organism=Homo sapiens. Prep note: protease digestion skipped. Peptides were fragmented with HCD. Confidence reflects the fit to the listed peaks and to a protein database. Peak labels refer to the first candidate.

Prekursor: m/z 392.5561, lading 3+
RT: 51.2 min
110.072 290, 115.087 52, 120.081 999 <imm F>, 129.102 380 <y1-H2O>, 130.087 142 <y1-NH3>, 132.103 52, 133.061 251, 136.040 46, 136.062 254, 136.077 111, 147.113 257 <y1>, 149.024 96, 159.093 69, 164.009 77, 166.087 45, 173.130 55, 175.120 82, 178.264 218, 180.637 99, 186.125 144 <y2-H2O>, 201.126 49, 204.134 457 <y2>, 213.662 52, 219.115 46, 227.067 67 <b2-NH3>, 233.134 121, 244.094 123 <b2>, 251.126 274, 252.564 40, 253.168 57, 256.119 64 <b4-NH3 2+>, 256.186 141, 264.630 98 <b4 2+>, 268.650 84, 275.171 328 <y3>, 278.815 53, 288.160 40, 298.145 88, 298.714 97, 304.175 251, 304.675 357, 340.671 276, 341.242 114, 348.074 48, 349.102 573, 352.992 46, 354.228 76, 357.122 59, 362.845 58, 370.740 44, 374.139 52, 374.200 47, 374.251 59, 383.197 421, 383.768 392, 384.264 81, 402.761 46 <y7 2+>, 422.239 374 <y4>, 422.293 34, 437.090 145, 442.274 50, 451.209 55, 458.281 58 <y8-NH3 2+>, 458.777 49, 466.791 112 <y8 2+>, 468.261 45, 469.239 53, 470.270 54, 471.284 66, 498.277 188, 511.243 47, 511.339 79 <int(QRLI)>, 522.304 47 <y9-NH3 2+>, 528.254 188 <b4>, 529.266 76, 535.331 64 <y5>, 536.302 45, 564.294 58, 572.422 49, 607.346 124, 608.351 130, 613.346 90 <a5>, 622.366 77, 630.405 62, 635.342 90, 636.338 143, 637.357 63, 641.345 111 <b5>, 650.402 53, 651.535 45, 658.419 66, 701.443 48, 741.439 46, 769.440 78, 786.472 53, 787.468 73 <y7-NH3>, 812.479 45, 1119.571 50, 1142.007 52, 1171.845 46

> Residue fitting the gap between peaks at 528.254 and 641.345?
Peak-to-peak difference 113.091; matches leucine or isoleucine (L/I), residue mass 113.084.

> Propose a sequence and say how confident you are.
DQQRLIFAGK
Confidence: confident